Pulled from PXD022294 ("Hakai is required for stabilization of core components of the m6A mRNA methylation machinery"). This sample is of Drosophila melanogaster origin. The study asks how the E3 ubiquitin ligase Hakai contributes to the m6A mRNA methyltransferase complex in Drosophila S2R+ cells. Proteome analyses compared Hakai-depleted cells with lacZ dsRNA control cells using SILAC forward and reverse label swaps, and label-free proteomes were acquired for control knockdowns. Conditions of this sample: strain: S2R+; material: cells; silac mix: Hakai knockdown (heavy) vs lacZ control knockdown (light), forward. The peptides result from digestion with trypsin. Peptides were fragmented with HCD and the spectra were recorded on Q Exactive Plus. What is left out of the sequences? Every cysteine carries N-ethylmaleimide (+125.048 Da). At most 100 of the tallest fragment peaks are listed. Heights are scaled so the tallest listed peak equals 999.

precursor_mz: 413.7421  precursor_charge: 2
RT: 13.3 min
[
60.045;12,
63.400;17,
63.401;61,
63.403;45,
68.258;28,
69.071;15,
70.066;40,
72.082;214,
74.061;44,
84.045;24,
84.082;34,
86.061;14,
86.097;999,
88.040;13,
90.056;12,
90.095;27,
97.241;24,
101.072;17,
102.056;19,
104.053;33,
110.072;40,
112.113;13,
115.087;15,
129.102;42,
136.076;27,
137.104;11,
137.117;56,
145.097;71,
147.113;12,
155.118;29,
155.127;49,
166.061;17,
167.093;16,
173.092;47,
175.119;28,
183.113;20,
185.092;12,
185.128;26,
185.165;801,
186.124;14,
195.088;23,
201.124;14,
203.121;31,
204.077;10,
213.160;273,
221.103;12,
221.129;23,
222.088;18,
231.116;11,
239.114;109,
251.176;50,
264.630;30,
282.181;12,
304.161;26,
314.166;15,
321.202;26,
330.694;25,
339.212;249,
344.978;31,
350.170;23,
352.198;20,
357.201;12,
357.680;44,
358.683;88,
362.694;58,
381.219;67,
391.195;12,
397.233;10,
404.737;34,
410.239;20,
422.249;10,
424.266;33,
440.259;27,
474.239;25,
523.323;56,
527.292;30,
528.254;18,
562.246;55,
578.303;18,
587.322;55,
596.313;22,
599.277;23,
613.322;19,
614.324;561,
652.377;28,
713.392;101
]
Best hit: IVSSTPSK(+8.01)
Reliability: almost certain
PTMs: a heavy SILAC label on K8
Theoretical neutral mass: 825.4687 Da
Protein match: CCR4-NOT transcription complex subunit 3 (Not3, Q7K126)
Residues: 390-397
Species: Drosophila melanogaster
Observed mass: 825.470 Da
Ions assigned:
155.127  y1
339.212  y3
440.259  y4
527.292  y5
614.324  y6
713.392  y7
357.201  y7(2+)
213.160  b2
137.117  y1-H2O
321.202  y3-H2O
422.249  y4-H2O
596.313  y6-H2O
282.181  b3-H2O
185.165  a2
404.737  parent-H2O(2+)
185.092  internal-PS
60.045  S immonium
70.066  P immonium
72.082  V immonium
74.061  T immonium
86.097  L/I immonium